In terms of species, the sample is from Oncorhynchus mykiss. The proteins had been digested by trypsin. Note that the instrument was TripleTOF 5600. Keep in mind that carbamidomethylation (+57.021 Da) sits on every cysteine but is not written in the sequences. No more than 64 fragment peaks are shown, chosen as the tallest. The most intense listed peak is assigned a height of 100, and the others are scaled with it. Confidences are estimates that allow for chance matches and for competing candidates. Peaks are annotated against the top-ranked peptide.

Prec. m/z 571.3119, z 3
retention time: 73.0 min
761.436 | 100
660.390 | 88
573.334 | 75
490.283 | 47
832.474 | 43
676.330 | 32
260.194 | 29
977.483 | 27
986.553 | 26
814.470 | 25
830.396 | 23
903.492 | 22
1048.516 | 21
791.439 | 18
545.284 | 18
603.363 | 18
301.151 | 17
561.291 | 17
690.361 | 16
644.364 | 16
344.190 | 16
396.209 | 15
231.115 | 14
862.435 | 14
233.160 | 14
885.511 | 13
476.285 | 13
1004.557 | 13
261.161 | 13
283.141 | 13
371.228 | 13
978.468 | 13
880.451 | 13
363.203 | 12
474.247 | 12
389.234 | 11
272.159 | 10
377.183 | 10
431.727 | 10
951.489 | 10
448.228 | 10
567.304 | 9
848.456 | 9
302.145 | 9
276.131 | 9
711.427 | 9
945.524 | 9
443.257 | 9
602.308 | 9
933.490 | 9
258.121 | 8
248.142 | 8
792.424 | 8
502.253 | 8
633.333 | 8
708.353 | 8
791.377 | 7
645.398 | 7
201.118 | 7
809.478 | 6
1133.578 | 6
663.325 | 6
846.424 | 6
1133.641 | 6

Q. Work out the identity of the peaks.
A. y2 260.194, y3 389.234, y4 490.283, y5 603.363, y6 660.390, y7 761.436, y8 832.474, y10 1004.557, b3 301.151, b8 880.451, b9 951.489, y3-H2O 371.228, y8-H2O 814.470, y9-H2O 885.511, y9-H2O²⁺ 443.257, y10-H2O 986.553, y11-H2O²⁺ 567.304, b3-H2O 283.141, b6-H2O 690.361, b8-H2O 862.435, b9-H2O 933.490, int(FL) 261.161, int(TGI) 272.159, int(QF) 276.131, int(TQF) 377.183

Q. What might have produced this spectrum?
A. ATQFLFTAATGITELK, 0.99

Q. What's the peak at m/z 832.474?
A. m/z 832.474 represents y8, namely the last 8 residues (ATGITELK), charge 1+.

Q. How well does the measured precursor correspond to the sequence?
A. Theory gives m/z 571.3137; the error is then -3.1 ppm.

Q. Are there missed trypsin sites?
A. There are none.